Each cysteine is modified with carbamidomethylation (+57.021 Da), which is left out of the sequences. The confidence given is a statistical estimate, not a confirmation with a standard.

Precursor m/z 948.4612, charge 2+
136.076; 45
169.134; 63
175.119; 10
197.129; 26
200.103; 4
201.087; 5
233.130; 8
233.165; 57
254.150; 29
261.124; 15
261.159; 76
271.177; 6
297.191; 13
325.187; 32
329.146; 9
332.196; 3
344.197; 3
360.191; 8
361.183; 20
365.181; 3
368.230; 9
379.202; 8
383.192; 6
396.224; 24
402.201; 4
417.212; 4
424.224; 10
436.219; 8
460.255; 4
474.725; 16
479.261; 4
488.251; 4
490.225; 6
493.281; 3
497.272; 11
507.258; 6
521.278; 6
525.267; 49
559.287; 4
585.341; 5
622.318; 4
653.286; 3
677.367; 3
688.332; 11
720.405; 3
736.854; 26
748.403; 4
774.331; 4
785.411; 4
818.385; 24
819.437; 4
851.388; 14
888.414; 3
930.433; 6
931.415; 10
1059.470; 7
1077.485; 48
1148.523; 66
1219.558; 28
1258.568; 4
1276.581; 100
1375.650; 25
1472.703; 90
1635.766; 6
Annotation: Imm-Y (136.076) | internal PV-CO (169.134) | y1 (175.119) | internal PV (197.129) | internal GAA (200.103) | internal AE (201.087) | internal YP-CO (233.130) | a2 (233.165) | internal PVG (254.150) | internal YP (261.124) | b2 (261.159) | internal PVGA (325.187) | internal GAAE (329.146) | internal YPV (360.191) | y3 (361.183) | a3 (396.224) | internal YPVG (417.212) | b3 (424.224) | y8++ (474.725) | y4 (490.225) | a4 (493.281) | b4 (521.278) | internal PVGAAE (525.267) | y5 (653.286) | b6 (677.367) | y13++ (688.332) | a7 (720.405) | y14++ (736.854) | b7 (748.403) | y15++ (818.385) | b8 (819.437) | y7 (851.388) | y8-H2O (930.433) | y8-NH3 (931.415) | y9-H2O (1059.470) | y9 (1077.485) | y10 (1148.523) | y11 (1219.558) | y12-H2O (1258.568) | y12 (1276.581) | y13 (1375.650) | y14 (1472.703) | y15 (1635.766)
Candidate sequences:
- FLYPVGAAEPPTYEGER (secure)
Error: -1.2 ppm; Intensity explained: 90%; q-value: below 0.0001; Protein match: Glutamate--cysteine ligase (MXAN_5806, Q1D080); Organism: Myxococcus xanthus; Order not fixed by the main ion series: F1-L2, P11-T12, G15-E16

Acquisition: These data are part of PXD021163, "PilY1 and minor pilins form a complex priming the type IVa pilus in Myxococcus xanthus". Source organism: Myxococcus xanthus DK 1622. Sample conditions: strain: DK1622 derivative. The proteins had been digested by trypsin. The peptides were measured on Q Exactive.